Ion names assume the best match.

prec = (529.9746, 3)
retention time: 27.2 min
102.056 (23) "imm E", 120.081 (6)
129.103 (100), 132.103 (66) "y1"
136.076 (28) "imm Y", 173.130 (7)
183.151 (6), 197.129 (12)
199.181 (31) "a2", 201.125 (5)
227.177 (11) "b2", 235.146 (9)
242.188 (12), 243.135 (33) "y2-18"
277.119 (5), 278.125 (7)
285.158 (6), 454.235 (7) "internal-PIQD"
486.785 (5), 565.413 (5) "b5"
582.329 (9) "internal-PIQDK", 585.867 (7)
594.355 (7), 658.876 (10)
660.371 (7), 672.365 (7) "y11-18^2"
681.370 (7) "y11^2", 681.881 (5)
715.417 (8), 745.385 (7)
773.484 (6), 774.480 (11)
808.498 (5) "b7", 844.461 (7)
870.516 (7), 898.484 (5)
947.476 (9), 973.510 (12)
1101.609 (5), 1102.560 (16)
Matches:
1. ILKPIQDKYVEEL (prob. 80%)

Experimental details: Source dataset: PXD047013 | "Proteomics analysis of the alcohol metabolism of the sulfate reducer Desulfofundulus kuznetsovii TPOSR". The sample was taken from Desulfofundulus sp. TPOSR. Conditions of this sample: strain: TPOSR (DSM 110707); genome: GCF_011393055.1; material: cells; treatment: methanol (20 mM) as electron donor; time: mid-exponential phase. Proteins were subjected to digestion with trypsin. Acquisition details: instrument Orbitrap Exploris 480, fragmentation HCD.